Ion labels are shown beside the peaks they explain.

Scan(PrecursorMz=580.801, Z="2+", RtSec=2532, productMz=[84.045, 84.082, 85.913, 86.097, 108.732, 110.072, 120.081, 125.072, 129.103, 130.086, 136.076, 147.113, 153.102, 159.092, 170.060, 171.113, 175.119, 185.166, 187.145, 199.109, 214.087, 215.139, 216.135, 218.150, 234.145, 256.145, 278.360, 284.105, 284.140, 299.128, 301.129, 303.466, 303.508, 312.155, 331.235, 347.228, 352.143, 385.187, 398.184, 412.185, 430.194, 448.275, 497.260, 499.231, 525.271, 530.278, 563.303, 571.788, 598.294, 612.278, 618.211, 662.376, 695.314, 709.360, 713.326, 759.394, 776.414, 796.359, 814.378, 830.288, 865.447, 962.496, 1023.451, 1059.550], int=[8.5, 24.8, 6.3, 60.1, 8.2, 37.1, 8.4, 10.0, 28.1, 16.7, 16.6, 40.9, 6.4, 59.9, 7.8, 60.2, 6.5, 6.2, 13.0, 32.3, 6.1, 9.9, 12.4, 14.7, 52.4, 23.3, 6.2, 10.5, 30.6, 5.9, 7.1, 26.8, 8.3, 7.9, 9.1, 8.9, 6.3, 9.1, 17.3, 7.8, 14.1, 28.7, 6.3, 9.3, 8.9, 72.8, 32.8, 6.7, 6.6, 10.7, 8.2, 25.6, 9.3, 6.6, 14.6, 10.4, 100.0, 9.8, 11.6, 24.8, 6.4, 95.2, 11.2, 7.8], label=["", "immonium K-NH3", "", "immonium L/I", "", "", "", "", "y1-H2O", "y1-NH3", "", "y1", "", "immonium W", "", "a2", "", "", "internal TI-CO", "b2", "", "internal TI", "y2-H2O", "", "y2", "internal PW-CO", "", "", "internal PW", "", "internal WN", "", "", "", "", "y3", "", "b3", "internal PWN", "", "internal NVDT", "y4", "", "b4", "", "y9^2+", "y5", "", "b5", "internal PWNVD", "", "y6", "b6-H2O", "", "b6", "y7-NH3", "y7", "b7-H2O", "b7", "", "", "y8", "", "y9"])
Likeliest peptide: TPWNVDTISK
Probability: 99%
Other possibilities: n/a
Backbone bonds with an ion: 9 of 9
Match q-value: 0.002
Taxon: Drosophila melanogaster
Measured neutral mass: 1159.587 Da

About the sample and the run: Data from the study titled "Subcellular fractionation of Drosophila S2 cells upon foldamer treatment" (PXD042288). Taxonomy: Drosophila melanogaster. Experimental condition: material: cultured cells; medium: Schneider's Drosophila medium; time: 48 h. enzyme=trypsin. How were the spectra acquired? On Q Exactive HF, using HCD.